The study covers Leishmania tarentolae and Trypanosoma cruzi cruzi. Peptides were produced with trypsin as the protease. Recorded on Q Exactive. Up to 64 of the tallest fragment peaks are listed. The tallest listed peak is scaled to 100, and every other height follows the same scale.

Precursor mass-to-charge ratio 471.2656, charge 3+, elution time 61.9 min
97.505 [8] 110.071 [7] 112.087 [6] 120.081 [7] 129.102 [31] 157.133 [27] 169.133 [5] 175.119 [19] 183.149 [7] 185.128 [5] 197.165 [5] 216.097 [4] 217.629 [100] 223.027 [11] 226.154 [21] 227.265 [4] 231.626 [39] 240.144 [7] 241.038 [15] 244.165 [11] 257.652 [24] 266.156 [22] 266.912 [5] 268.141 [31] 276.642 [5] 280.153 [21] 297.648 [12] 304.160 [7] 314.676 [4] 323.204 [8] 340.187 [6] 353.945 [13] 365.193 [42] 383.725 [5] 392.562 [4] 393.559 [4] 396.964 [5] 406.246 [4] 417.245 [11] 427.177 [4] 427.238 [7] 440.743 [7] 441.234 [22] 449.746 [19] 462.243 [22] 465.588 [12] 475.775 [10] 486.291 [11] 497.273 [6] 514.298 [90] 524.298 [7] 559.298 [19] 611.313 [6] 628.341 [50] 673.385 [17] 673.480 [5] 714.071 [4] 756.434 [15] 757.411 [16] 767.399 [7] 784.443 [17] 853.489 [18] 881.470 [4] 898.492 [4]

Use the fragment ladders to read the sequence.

The neutral mass calculated from the precursor m/z 471.2656 and charge 3+ is 1410.775 Da.

y ions in order from the C-terminus, measured from water plus a proton (19.018):
y1 175.119: +156.101 = R
y2 304.160: +129.041 = E
y3 417.245: +113.085 = L/I
y4 514.298: +97.053 = P
y5 628.341: +114.043 = N
y6 756.434: +128.093 = K
y7 853.489: +97.055 = P
Final y -> MH+: 558.29 = residues left unassigned

The b-ion series, read from the N-terminus, with a start of 1.007 (one proton):
b? 268.141: +267.134 = residues left unassigned
b? 365.193: +97.052 = P
b? 462.243: +97.050 = P
b? 559.298: +97.055 = P
b? 784.443: +225.145 = a gap, perhaps K + P
b? 898.492: +114.049 = N

Combined: [267.134 Da]PPPPKNPLER. These steps give only the mass of each gap. Any L could be I.

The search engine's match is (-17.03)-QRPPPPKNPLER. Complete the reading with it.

267.134 = (-17.03)-QR (calculated 267.133)
Total: 1410.773 Da calculated, 1410.775 Da from the precursor.

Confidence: very strong
Marked peaks:
- 175.119: y(1) +R
- 304.160: y(2) +E
- 417.245: y(3) +L
- 514.298: y(4) +P
- 257.652: y(4)^2
- 628.341: y(5) +N
- 314.676: y(5)^2
- 756.434: y(6) +K
- 853.489: y(7) +P
- 475.775: y(8)^2 +P
- 524.298: y(9)^2 +P
- 268.141: b(2) +(-17.03)-QR
- 365.193: b(3) +P
- 462.243: b(4) +P
- 231.626: b(4)^2
- 559.298: b(5) +P
- 280.153: b(5)^2
- 784.443: b(7) +PK
- 898.492: b(8) +N
- 449.746: b(8)^2
- 497.273: y(4)-17
- 611.313: y(5)-17
- 383.725: b(7)-18^2
- 881.470: b(8)-17
- 440.743: b(8)-18^2
- 441.234: b(8)-17^2
- 240.144: a(2)
- 465.588: parent-17^3
- 226.154: internal PK
- 340.187: internal PLE
- 112.087: imm R-17